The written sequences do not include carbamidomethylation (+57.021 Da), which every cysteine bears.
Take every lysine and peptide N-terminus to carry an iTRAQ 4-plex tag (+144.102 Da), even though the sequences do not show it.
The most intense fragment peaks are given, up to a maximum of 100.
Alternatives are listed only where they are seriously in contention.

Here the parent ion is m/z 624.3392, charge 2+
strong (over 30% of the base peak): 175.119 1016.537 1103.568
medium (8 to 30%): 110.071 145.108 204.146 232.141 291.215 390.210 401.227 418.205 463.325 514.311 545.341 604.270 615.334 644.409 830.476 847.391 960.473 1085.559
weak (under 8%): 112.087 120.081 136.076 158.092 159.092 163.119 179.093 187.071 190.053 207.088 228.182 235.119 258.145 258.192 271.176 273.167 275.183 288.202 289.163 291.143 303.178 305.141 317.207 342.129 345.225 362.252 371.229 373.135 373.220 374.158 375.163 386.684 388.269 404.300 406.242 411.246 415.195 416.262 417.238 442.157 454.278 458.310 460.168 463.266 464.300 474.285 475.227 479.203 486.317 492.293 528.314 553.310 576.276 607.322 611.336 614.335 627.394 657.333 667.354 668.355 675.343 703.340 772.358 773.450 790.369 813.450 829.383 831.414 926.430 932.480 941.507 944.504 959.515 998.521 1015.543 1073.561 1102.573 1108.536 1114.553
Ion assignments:
| m/z | ion |
|---|---|
| 175.119 | y1 +R |
| 288.202 | y2 +L |
| 458.310 | y4 +GL |
| 545.341 | y5 +S |
| 644.409 | y6 +V |
| 773.450 | y7 +E |
| 830.476 | y8 +G |
| 959.515 | y9 +E |
| 1016.537 | y10 +G |
| 232.141 | b1 +S |
| 289.163 | b2 +G |
| 418.205 | b3 +E |
| 475.227 | b4 +G |
| 604.270 | b5 +E |
| 703.340 | b6 +V |
| 790.369 | b7 +S |
| 847.391 | b8 +G |
| 960.473 | b9 +L |
| 1073.561 | b10 +L |
| 158.092 | y1-NH3 |
| 271.176 | y2-NH3 |
| 528.314 | y5-NH3 |
| 813.450 | y8-NH3 |
| 941.507 | y9-H2O |
| 998.521 | y10-H2O |
| 772.358 | b7-H2O |
| 829.383 | b8-H2O |
| 204.146 | a1 |
| 390.210 | a3 |
| 576.276 | a5 |
| 675.343 | a6 |
| 932.480 | a9 |
| 615.334 | precursor-H2O++ |
| 187.071 | int. GE |
| 258.145 | int. SGL |
| 371.229 | int. SGLL |
| 373.135 | int. GEGE |
| 112.087 | imm. R-NH3 |
| 145.108 | cleaved tag |
Best match: SGEGEVSGLLR
Reliability: almost certain
Modified residues: only the fixed ones
Molecular formula: C49[13C]3H90N15[15N]O19
Precursor mass error: -0.1 ppm
Share of listed intensity explained: 49%
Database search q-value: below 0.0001
Protein's organism: Mus musculus
Precursor neutral mass: 1246.664 Da
Order not shown by the fragments: none

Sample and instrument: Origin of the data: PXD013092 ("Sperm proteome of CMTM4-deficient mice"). Origin (species): Mus musculus. Experimental condition: material: sperm; itraq mix: Cmtm4 knockout and wild type. Digest: trypsin. Acquired on Q Exactive.